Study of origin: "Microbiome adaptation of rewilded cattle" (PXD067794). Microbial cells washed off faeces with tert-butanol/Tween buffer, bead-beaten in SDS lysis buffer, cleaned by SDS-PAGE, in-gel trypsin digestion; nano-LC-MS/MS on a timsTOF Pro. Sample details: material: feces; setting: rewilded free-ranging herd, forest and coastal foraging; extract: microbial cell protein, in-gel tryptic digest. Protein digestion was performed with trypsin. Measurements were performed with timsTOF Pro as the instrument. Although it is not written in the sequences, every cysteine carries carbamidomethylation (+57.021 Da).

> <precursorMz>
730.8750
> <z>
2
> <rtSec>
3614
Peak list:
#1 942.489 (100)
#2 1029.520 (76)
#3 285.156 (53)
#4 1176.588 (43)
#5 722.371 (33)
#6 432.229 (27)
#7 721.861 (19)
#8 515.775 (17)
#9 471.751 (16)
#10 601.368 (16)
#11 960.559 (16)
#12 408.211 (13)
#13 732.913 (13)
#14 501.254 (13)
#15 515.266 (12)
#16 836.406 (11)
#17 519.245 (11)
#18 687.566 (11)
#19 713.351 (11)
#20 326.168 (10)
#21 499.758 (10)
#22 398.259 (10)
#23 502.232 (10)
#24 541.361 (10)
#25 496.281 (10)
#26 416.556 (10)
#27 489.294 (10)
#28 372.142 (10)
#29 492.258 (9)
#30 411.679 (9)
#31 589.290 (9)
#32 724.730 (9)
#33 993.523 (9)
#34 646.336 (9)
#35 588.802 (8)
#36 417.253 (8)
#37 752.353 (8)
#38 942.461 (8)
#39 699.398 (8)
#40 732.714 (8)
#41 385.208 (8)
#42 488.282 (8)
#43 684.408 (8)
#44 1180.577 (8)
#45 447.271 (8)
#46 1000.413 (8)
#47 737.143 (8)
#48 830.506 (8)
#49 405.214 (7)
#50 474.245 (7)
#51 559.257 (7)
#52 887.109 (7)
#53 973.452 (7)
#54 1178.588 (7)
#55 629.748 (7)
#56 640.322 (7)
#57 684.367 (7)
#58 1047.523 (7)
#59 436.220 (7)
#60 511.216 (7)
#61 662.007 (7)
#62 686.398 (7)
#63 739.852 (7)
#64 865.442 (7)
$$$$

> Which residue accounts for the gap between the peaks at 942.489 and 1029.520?
The two peaks differ by 87.031; this matches serine (S), residue mass 87.032.

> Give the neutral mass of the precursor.
Computed: 1459.735 Da. Method: (m/z − 1.00728) × 2.

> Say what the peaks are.
- y3+ +EIR, 417.253
- y4+ +A, 488.282
- y5+ +I, 601.368
- y8+ +PDE, 942.489
- y8++, 471.751
- y9+ +S, 1029.520
- y9++, 515.266
- y10+ +F, 1176.588
- y10++, 588.802
- b3+ +NGL, 285.156
- b4+ +F, 432.229
- b9+, 973.452
- b5-H2O+, 501.254
- b5-NH3+, 502.232
- precursor-H2O++, 721.861
- precursor-NH3++, 722.371
- int. GLFS, 405.214

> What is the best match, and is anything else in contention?
NGLFSPDEIAEIR, high, 99%

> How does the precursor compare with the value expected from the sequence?
Theoretical m/z 730.8726; mass error +3.2 ppm.

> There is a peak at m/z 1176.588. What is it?
The ion observed at m/z 1176.588 is y10+. It represents the last 10 residues (FSPDEIAEIR), charge 1+.

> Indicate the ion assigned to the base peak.
m/z 942.489, ion y8+, the last 8 residues (PDEIAEIR), charge 1+.